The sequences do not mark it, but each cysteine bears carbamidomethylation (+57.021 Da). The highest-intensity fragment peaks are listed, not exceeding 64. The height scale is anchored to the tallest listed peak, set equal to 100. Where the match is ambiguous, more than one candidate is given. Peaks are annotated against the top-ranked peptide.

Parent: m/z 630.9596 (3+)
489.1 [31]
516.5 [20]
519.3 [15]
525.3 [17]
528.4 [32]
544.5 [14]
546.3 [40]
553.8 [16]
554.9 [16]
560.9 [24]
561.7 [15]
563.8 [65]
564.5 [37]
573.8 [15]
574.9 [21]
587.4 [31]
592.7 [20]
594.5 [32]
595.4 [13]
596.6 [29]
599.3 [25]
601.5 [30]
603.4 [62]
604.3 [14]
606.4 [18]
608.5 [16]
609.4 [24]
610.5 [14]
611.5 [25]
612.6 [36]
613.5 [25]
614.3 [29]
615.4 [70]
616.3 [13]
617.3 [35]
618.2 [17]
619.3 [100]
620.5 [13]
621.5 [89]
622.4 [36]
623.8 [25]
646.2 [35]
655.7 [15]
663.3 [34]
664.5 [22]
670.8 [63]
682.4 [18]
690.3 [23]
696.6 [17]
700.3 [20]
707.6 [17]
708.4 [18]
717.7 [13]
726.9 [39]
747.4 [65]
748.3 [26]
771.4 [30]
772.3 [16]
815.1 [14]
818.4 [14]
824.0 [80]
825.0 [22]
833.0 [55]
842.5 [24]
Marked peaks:
y7: 489.1
y8: 546.3
y9: 603.4
y10: 690.3
y11: 747.4
y12: 818.4
y15(2+): 525.3
y16(2+): 560.9
y17(2+): 596.6
y22(2+): 833.0
b7: 700.3
b8: 771.4
b9: 842.5
b14(2+): 601.5
y19(2+) or b7-18: 682.4
y9+i: 604.3
y11+i: 748.3
b8+i: 772.3
Proposed sequence: IIDDATAAAGSSAGSGGGGGGGGK
Confidence: firm, 99%
Modified residues: none
Precursor mass error: -7.7 ppm
Explained intensity: 28%
Backbone bonds with an ion: 10 of 23
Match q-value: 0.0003
Protein match: Uncharacterized protein (CHLRE_07g349400v5, A0A2K3DL85)
Observed mass: 1889.857 Da
Stretches of unproven order: D3-A7, G10-S12, G18-K24

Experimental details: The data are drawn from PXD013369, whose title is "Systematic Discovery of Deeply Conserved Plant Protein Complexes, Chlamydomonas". Sample species: Chlamydomonas reinhardtii. Conditions of this sample: run type: fraction series; strain: UTEX 2337 (cell wall-less); material: whole cells; extract: nuclear extract (CelLytic PN kit); method: size exclusion fractionation (BioSep-SEC-s4000), Orbitrap Fusion; fraction: 34. The proteins had been digested by trypsin. Fragment m/z values are accurate only to about 0.5.